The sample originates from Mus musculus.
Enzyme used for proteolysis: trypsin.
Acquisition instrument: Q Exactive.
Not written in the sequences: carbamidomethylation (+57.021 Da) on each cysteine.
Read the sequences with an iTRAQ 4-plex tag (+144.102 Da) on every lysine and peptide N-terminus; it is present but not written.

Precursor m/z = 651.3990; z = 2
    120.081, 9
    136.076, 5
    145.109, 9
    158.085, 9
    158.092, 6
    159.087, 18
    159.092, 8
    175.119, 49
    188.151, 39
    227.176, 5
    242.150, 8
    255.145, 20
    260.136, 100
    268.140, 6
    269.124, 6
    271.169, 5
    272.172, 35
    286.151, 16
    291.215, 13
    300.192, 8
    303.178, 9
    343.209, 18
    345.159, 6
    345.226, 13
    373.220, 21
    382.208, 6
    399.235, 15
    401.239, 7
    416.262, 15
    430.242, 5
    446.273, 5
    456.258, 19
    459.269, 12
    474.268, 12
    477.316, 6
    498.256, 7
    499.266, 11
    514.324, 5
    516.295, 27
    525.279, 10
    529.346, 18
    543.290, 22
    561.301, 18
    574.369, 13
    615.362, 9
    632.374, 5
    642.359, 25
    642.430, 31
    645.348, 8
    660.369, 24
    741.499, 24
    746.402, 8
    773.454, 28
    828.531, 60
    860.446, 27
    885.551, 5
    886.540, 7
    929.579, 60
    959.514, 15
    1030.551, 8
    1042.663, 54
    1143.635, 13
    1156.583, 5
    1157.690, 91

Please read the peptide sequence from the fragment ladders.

The neutral mass is 1300.783 Da for the 2+ precursor at m/z 651.3990.

y-ion series, C-terminus onward, starting at 19.018 (water plus a proton):
y1 175.119: +156.101 = R
y2 303.178: +128.059 = Q
y3 416.262: +113.084 = L/I
y4 529.346: +113.084 = L/I
y5 642.430: +113.084 = L/I
y6 741.499: +99.069 = V
y7 828.531: +87.032 = S
y8 929.579: +101.048 = T
y9 1042.663: +113.084 = L/I
Last y ion to MH+: 259.13 = D with the terminal +144.10

From a start of one proton (1.007), the b ions read from the N-terminal end:
b1 260.136: +259.129 = D with the terminal +144.10
b2 373.220: +113.084 = L/I
b3 474.268: +101.048 = T
b4 561.301: +87.033 = S
b5 660.369: +99.068 = V
b6 773.454: +113.085 = L/I
b7 886.540: +113.086 = L/I
Taking water and the last b ion from MH+ leaves 397.24 = a gap of unknown composition

Peptide: DLTSVLILQR | calculated mass: 1300.784 Da. These steps cannot tell L from I.

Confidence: very high
Identified fragments: 145.109 -> tag ion; 158.092 -> y1-NH3+; 175.119 -> y1+; 227.176 -> internal LI; 242.150 -> internal LQ; 260.136 -> b1+; 286.151 -> y2-NH3+; 300.192 -> internal SVL; 303.178 -> y2+; 345.226 -> a2+; 373.220 -> b2+; 399.235 -> y3-NH3+; 401.239 -> internal LTSV; 416.262 -> y3+; 446.273 -> a3+; 456.258 -> b3-H2O+; 474.268 -> b3+; 529.346 -> y4+; 543.290 -> b4-H2O+; 561.301 -> b4+; 632.374 -> a5+; 642.359 -> b5-H2O+; 642.430 -> y5+; 660.369 -> b5+; 741.499 -> y6+; 773.454 -> b6+; 828.531 -> y7+; 886.540 -> b7+; 929.579 -> y8+; 1042.663 -> y9+